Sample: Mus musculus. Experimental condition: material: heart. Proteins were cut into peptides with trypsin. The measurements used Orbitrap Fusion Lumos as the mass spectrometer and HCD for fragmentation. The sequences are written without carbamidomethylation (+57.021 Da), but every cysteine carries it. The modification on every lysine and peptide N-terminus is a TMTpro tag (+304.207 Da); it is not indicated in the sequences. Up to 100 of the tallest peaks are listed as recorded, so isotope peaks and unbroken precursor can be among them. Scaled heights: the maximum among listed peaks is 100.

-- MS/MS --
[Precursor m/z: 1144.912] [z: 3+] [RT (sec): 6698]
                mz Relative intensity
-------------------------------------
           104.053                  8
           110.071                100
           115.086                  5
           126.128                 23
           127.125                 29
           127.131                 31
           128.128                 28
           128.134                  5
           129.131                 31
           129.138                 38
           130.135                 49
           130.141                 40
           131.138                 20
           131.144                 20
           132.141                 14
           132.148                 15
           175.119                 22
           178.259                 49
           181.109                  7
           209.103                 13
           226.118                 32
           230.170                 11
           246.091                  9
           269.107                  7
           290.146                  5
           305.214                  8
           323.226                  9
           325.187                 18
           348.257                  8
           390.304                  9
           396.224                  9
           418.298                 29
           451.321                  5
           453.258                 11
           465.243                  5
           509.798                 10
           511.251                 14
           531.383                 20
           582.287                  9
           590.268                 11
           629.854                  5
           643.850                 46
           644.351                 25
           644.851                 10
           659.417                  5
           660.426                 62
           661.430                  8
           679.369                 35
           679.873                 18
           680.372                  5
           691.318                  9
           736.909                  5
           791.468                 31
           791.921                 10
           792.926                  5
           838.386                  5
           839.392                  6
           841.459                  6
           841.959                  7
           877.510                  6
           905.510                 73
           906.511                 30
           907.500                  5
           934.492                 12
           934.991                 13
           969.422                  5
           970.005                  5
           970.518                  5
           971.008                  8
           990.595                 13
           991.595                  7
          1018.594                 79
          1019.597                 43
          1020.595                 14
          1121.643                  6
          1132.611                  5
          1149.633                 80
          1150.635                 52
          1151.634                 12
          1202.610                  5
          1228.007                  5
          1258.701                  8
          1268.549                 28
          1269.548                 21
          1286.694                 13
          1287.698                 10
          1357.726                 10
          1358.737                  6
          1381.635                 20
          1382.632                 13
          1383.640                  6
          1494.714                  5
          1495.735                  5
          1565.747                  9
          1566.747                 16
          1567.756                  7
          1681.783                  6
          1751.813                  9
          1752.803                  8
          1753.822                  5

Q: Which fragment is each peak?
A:
mz,ion
110.07,Imm-H
1149.63,b7
1018.59,b6
905.51,b5
660.43,b3
1150.64,b7 isotope
130.14,tag reporter
643.85,b8^2
1019.60,b6 isotope
130.14,tag reporter
129.14,tag reporter
679.37,b9^2
226.12,internal PQ
127.13,tag reporter
791.47,b4
129.13,tag reporter
906.51,b5 isotope
127.13,tag reporter
418.30,b1
1268.55,y10
128.13,tag reporter
644.35,b8^2 isotope
126.13,tag reporter
175.12,y1
1269.55,y10 isotope
131.14,tag reporter
531.38,b2
131.14,tag reporter
1381.64,y11
325.19,internal PQV
679.87,b9^2 isotope
1566.75,y13 isotope
132.15,tag reporter
511.25,internal PQVAD
1020.60,b6 2nd isotope
132.14,tag reporter
1382.63,y11 isotope
990.60,a6
934.99,b14^2 isotope
1286.69,b8
209.10,internal HA
1151.63,b7 2nd isotope
934.49,b14^2
590.27,y4
644.85,b8^2 2nd isotope
791.92,b11^2
1357.73,b9
1287.70,b8 isotope
396.22,internal APQV
390.30,a1
582.29,internal PQVADA
246.09,internal MN
1565.75,y13
1751.81,y15
691.32,y5
104.05,Imm-M
661.43,b3 isotope
305.21,cleaved tag
1752.80,y15 isotope
1258.70,a8
991.60,a6 isotope
1567.76,y13 2nd isotope
181.11,internal HA-CO
269.11,internal MH
841.96,b12^2 isotope
877.51,a5
1121.64,a7
1358.74,b9 isotope
1383.64,y11 2nd isotope
841.46,b12^2
1494.71,y12
970.01,b15^2
290.15,y2
969.42,y7
128.13,tag reporter
838.39,y6
680.37,b9^2 2nd isotope
1132.61,b7-NH3

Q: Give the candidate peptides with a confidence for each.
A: LLEMNLMHAPQVADAILGNQMFTHYDR
Match confidence: near certain, 99%

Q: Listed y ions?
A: y1, y2, y4, y5, y6, y7, y10, y11, y12, y13 and y15.

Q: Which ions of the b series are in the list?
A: b1, b2, b3, b4, b5, b6, b7, b8, b9, b11, b12, b14 and b15.